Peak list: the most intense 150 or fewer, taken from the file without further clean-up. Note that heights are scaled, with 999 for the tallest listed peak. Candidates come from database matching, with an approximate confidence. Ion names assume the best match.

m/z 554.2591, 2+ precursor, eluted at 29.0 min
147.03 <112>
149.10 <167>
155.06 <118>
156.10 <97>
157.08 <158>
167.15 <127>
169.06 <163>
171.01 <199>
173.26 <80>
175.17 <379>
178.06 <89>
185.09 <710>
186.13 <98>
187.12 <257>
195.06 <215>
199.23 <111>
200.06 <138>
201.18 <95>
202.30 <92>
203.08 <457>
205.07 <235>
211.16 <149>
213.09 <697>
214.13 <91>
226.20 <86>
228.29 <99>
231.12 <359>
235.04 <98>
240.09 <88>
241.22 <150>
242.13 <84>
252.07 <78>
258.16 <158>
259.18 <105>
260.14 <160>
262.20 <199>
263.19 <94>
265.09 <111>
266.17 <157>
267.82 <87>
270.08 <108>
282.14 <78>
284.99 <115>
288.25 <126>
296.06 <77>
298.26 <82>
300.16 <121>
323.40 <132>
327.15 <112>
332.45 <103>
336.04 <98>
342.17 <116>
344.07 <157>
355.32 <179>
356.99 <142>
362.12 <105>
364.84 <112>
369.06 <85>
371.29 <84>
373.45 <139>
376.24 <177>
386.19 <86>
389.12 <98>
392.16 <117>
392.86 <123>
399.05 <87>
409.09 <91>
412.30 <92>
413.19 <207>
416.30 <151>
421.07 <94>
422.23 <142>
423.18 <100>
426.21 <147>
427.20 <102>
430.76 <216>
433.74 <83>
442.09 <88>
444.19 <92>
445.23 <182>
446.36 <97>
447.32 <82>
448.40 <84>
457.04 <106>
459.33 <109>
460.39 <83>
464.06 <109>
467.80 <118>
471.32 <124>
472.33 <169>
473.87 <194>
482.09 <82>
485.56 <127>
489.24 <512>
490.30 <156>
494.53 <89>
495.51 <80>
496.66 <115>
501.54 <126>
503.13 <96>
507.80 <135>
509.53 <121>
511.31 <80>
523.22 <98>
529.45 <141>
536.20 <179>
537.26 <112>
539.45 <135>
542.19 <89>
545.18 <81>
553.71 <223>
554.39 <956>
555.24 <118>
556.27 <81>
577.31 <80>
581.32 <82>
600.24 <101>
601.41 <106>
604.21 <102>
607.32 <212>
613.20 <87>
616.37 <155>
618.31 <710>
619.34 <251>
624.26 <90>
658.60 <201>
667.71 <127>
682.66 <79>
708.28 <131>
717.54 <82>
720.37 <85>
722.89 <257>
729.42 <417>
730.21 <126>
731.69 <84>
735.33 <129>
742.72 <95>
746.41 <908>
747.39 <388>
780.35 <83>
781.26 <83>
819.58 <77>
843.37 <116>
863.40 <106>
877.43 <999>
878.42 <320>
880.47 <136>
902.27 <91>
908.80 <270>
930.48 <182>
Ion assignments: 175.17 y1, 262.20 y2, 489.24 b5 or y4, 600.24 b6-H2O, 618.31 y5, 619.34 y5 isotope, 746.41 b7, 747.39 b7 isotope
Rank 1: STGENEQVSR with an M+1 precursor (fairly confident)
Modifications: none; Molecular formula: C42H71N15O20; Calculated mass: 1105.5000 Da; Intensity explained: 14%; Bond coverage: 4 of 9; Stretches of unproven order: S1-N5, E6-Q7

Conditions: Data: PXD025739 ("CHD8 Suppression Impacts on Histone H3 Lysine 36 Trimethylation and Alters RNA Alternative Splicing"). Source species: Homo sapiens. Conditions of this sample: strain: iPSC-derived neural progenitor line GM8330-8; material: nuclear fraction; treatment: CHD8 immunoprecipitation (antibody NB100-60418, C-terminal); extract: co-immunoprecipitate, in-gel trypsin digest. Enzymatic digestion was performed using trypsin. Instrument used: Orbitrap Fusion. Fragmentation used: HCD. Fragment tolerance: 0.5 m/z.